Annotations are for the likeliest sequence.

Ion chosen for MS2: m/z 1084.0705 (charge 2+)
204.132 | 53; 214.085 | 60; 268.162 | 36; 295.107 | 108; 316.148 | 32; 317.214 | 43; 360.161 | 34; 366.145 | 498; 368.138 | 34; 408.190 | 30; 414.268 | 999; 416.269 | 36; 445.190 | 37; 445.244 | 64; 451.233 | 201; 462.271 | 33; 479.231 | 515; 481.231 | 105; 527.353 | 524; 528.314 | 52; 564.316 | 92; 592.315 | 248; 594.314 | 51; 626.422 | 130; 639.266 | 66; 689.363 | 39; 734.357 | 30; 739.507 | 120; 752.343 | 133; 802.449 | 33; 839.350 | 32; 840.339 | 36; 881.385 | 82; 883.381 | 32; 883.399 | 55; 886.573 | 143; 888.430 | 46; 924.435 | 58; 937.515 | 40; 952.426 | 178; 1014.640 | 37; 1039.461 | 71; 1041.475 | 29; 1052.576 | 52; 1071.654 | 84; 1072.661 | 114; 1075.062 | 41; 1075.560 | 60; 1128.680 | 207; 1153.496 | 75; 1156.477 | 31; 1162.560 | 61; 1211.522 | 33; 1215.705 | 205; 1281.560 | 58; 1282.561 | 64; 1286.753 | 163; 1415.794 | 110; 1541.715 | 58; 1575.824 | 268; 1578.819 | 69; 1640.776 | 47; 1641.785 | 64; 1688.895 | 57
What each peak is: y2 +GK = 204.132, y3 +L = 317.214, y4 +P = 414.268, y5 +L = 527.353, y6 +V = 626.422, y7 +L = 739.507, y8 +F = 886.573, y10 +GA = 1014.640, y11 +G = 1071.654, y12 +G = 1128.680, y13 +S = 1215.705, y14 +A = 1286.753, y15 +E = 1415.794, y16 +C(cam) = 1575.824, y17 +I = 1688.895, b2 +FM(ox) = 295.107, b3 +A = 366.145, b4 +L = 479.231, b5 +I = 592.315, b6 +C(cam) = 752.343, b7 +E = 881.385, b8 +A = 952.426, b9 +S = 1039.461, b11 +GG = 1153.496, b13 +GA = 1281.560, b15 +FL = 1541.715, b16 +V = 1640.776, b5-CH4SO = 528.314, b8-CH4SO = 888.430, a4 = 451.233, a5 = 564.316, a8 = 924.435, precursor-H2O++ = 1075.062, precursor-NH3++ = 1075.560, internal M(ox)ALI = 445.244, b13 isotope = 1282.561, b16 isotope = 1641.785
Top candidate: FM(ox)ALIC(cam)EASGGGAFLVLPLGK
Probability correct: 99%
Lower-ranked matches: none close
Modifications: oxidation on M2 and carbamidomethylation on C6; Calculated mass: 2166.1217 Da; Organism: Mus musculus; Order taken from the database: F1-M2, G12-A13, G20-K21

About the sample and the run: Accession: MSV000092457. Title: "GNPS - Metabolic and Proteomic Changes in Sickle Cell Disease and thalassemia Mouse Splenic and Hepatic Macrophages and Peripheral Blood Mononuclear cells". Taxonomy: Mus musculus. Sample details: material: spleen macrophages; health: beta-thalassemia; genotype: Hbbth3/+ (heterozygous beta1/beta2 globin deletion). Enzyme used for proteolysis: trypsin. Data were collected on timsTOF Pro 2.